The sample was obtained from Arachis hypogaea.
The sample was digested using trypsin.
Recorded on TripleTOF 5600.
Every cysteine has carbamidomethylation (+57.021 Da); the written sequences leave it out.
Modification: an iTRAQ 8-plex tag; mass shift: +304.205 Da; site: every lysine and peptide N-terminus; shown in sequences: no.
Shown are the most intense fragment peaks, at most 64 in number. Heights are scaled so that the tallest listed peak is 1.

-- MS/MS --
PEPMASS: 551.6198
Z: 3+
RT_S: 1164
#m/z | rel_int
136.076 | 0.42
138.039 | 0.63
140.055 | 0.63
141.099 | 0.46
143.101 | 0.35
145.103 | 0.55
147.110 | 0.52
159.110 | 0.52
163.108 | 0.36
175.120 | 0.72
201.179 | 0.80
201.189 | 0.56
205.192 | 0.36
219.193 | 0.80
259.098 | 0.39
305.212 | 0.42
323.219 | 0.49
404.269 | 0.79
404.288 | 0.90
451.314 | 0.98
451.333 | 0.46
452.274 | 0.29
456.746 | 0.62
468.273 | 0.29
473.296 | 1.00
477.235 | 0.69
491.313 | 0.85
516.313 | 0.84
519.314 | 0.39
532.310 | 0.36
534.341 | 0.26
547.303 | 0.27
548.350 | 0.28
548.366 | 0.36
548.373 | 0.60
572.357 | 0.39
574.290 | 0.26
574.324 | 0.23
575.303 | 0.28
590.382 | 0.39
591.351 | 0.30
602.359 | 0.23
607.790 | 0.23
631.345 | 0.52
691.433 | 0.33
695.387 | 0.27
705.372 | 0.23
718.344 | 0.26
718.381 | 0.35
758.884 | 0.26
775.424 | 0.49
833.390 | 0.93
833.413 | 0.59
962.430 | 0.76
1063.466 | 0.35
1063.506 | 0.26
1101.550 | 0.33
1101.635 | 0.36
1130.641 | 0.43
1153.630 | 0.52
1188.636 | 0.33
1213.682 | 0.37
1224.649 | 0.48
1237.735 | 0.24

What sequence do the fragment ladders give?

Precursor neutral mass is 1651.838 Da (m/z 551.6198, charge state 3+).

The y series is read from the C-terminus and starts from water plus a proton (19.018):
y1 175.120: +156.102 = R
y ion 516.313: +341.193 = a stretch that the mass alone does not identify
y ion 631.345: +115.032 = D
y ion 718.381: +87.036 = S
y ion 833.390: +115.009 = D
y ion 962.430: +129.040 = E
MH+ exceeds the last y ion by 690.41, corresponding to a stretch that the mass alone does not identify

b series read N-terminus first; origin at a proton (1.007):
b1 404.288: +403.281 = V with the terminal +304.21
b2 491.313: +87.025 = S
b3 590.382: +99.069 = V
b4 691.433: +101.051 = T

These singly charged ions give only part of the sequence: VSVTEDSD[341.193 Da]R.

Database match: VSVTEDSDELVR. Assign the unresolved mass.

341.193 = ELV (calculated 341.195)
Peptide mass: 1651.857 Da (calculated).

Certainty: 99%
Fragment assignments:
| m/z | ion |
|---|---|
| 175.120 | y1 |
| 516.313 | y4 |
| 631.345 | y5 |
| 718.381 | y6 |
| 833.390 | y7 |
| 962.430 | y8 |
| 1063.506 | y9 |
| 404.288 | b1 |
| 491.313 | b2 |
| 590.382 | b3 |
| 691.433 | b4 |
| 473.296 | b2-H2O |
| 305.212 | tag ion |